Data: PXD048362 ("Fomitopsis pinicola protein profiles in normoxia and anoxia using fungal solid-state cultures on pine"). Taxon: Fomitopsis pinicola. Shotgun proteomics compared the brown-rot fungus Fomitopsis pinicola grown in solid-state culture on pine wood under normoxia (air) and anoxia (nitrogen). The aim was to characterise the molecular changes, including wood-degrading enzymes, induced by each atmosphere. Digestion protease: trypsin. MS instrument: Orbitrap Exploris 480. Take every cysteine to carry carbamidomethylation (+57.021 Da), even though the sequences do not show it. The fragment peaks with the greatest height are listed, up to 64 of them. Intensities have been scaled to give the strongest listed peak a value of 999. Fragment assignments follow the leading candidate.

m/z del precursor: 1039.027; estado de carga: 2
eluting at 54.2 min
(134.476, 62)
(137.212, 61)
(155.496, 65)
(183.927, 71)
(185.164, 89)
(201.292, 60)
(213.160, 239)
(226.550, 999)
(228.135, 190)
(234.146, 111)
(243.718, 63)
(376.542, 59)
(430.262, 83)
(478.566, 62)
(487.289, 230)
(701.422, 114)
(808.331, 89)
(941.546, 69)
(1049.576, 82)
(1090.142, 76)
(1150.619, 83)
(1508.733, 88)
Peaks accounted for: [(234.15, "y2 +SK"), (430.26, "y4 +PV"), (487.29, "y5 +G"), (701.42, "y7 +TL"), (1049.58, "y10 +GYQ"), (1150.62, "y11 +T"), (1508.73, "y14 +DEN"), (213.16, "b2 +LV"), (185.16, "a2")]
Likeliest peptide: LVVQEDENTGYQTLGPVSK, 0.90
Modified residues: none
Calculated mass: 2076.0375 Da
Explained intensity: 37%
Cleavages seen: 8 of 18
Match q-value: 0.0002